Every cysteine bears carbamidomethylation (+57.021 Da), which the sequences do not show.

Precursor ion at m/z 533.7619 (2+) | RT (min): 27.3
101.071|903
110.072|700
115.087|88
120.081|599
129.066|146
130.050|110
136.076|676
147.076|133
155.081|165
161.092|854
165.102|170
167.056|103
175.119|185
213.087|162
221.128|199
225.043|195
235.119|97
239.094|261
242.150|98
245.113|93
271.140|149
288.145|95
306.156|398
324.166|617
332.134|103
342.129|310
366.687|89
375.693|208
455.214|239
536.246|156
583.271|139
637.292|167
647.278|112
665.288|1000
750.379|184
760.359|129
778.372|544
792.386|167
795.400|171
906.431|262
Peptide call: VSHPDELQAA, 0.99
PTMs: none
Molecular formula: C45H71N13O17
Share of listed intensity explained: 65%
Measured neutral mass: 1065.509 Da
Termini: one end was not made by the enzyme
Order taken from the database: V1-H3, P4-D5
Assignments:
101.071|903 <Imm-Q>
110.072|700 <Imm-H>
115.087|88 <unknown>
120.081|599 <unknown>
129.066|146 <unknown>
130.050|110 <unknown>
136.076|676 <unknown>
147.076|133 <unknown>
155.081|165 <unknown>
161.092|854 <y2>
165.102|170 <unknown>
167.056|103 <unknown>
175.119|185 <unknown>
213.087|162 <internal PD>
221.128|199 <unknown>
225.043|195 <unknown>
235.119|97 <internal HP>
239.094|261 <unknown>
242.150|98 <internal LQ>
245.113|93 <unknown>
271.140|149 <y3-H2O>
288.145|95 <unknown>
306.156|398 <b3-H2O>
324.166|617 <b3>
332.134|103 <unknown>
342.129|310 <internal PDE>
366.687|89 <unknown>
375.693|208 <unknown>
455.214|239 <internal PDEL>
536.246|156 <b5>
583.271|139 <internal PDELQ>
637.292|167 <a6>
647.278|112 <b6-H2O>
665.288|1000 <b6>
750.379|184 <a7>
760.359|129 <b7-H2O>
778.372|544 <b7>
792.386|167 <unknown>
795.400|171 <unknown>
906.431|262 <b8>

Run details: The sample comes from Synechococcus elongatus PCC 7942 = FACHB-805. Proteolysis was carried out with trypsin. The instrument was Q Exactive.